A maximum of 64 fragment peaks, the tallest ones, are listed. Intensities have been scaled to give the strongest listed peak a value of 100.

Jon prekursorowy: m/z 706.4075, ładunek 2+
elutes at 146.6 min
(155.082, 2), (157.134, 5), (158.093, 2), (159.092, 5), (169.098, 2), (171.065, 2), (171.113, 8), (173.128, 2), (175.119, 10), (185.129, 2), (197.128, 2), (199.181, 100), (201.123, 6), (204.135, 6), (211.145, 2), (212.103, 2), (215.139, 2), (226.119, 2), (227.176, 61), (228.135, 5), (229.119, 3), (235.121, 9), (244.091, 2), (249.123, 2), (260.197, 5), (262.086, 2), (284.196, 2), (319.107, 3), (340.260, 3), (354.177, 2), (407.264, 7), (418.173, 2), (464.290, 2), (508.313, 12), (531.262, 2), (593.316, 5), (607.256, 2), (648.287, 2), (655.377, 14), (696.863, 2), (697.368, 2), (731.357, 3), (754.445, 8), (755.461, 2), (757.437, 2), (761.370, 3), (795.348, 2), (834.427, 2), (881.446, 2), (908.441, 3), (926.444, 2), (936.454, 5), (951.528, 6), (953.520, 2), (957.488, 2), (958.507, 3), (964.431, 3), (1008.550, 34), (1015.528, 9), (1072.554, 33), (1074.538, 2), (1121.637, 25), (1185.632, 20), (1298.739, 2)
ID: IIIGGGM[Oxidation]VFTFLK - high
Modifications: oxidation on M7
Formula: C68H110N14O16S
Precursor mass error: +4.2 ppm
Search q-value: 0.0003
Neutral mass: 1410.800 Da
Peak annotations:
(155.082, 2) [unknown], (157.134, 5) [unknown], (158.093, 2) [unknown], (159.092, 5) [unknown], (169.098, 2) [unknown], (171.065, 2) [unknown], (171.113, 8) [internal IG], (173.128, 2) [unknown], (175.119, 10) [unknown], (185.129, 2) [unknown], (197.128, 2) [unknown], (199.181, 100) [a2], (201.123, 6) [unknown], (204.135, 6) [unknown], (211.145, 2) [unknown], (212.103, 2) [unknown], (215.139, 2) [unknown], (226.119, 2) [unknown], (227.176, 61) [b2], (228.135, 5) [internal IGG], (229.119, 3) [unknown], (235.121, 9) [unknown], (244.091, 2) [unknown], (249.123, 2) [internal FT], (260.197, 5) [y2], (262.086, 2) [internal GGM[Oxidation]], (284.196, 2) [internal IIG], (319.107, 3) [internal GGGM[Oxidation]], (340.260, 3) [b3], (354.177, 2) [unknown], (407.264, 7) [y3], (418.173, 2) [unknown], (464.290, 2) [unknown], (508.313, 12) [y4], (531.262, 2) [unknown], (593.316, 5) [y11^2+], (607.256, 2) [unknown], (648.287, 2) [unknown], (655.377, 14) [y5], (696.863, 2) [unknown], (697.368, 2) [unknown], (731.357, 3) [unknown], (754.445, 8) [y6], (755.461, 2) [unknown], (757.437, 2) [b8], (761.370, 3) [unknown], (795.348, 2) [unknown], (834.427, 2) [unknown], (881.446, 2) [unknown], (908.441, 3) [unknown], (926.444, 2) [unknown], (936.454, 5) [unknown], (951.528, 6) [y9-CH4SO], (953.520, 2) [unknown], (957.488, 2) [unknown], (958.507, 3) [y8], (964.431, 3) [unknown], (1008.550, 34) [y10-CH4SO], (1015.528, 9) [y9], (1072.554, 33) [y10], (1074.538, 2) [unknown], (1121.637, 25) [y11-CH4SO], (1185.632, 20) [y11], (1298.739, 2) [unknown]

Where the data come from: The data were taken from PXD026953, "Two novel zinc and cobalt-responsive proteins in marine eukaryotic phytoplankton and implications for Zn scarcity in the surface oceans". Log-phase biomass pooled from duplicate cultures; SDS/HEPES lysis, DTT/iodoacetamide, magnetic bead (SP3-like) cleanup, overnight trypsin digestion; reverse-phase LC-MS/MS on a Q Exactive, technical triplicate injections, spectral counting. Conditions of this sample: organism: Thalassiosira pseudonana; strain: CCMP1335; material: whole cells; treatment: cobalt added (no zinc); time: log phase; medium: EDTA-buffered trace metal seawater medium. Cleaved with trypsin. The peptides were measured on Q Exactive.